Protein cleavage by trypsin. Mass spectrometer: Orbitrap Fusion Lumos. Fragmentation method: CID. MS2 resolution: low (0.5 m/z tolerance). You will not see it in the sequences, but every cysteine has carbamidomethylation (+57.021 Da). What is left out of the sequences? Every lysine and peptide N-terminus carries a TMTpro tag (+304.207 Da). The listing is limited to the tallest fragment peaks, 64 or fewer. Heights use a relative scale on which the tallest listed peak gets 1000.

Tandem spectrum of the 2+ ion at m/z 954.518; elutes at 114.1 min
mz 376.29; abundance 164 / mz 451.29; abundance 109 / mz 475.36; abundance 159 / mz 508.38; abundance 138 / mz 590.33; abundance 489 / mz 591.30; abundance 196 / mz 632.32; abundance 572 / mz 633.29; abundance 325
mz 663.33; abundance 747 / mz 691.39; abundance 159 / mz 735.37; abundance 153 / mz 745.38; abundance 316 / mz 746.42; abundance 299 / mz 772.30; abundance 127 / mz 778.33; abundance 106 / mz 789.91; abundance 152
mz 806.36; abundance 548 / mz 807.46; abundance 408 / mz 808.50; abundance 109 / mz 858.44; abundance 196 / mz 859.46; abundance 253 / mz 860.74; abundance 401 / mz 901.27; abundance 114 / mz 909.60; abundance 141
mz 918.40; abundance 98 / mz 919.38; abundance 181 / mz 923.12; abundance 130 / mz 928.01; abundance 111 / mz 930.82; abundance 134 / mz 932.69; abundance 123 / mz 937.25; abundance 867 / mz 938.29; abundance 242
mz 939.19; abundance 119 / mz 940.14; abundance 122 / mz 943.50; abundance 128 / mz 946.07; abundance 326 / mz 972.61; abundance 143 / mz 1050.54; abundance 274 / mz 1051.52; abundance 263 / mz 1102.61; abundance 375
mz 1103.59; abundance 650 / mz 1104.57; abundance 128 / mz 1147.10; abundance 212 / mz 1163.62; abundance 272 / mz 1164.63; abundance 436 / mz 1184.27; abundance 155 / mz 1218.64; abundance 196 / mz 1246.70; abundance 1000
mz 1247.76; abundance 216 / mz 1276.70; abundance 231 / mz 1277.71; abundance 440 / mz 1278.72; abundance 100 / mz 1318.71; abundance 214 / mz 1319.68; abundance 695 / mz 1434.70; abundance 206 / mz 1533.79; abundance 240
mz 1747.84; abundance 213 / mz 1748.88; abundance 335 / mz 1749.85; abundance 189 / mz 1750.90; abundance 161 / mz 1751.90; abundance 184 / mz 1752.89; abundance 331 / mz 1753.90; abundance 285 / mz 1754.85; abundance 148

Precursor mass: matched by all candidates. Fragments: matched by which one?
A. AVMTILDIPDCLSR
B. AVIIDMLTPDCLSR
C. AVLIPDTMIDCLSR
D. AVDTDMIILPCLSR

It is D, AVDTDMIILPCLSR. Matched b and y ions by option: 4 for A, 3 for B, 3 for C and 15 for D.

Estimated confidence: 99%
Peak assignments:
mz,ion
376.29,b1
475.36,b2
590.33,b3
591.30,b3 M+1
632.32,y5
691.39,b4
745.38,y6
778.33,a5
806.36,b5
858.44,y7
919.38,b6-H2O
937.25,b6
938.29,b6 M+1
1050.54,b7
1102.61,y9
1163.62,b8
1276.70,b9
1318.71,y11
1533.79,b11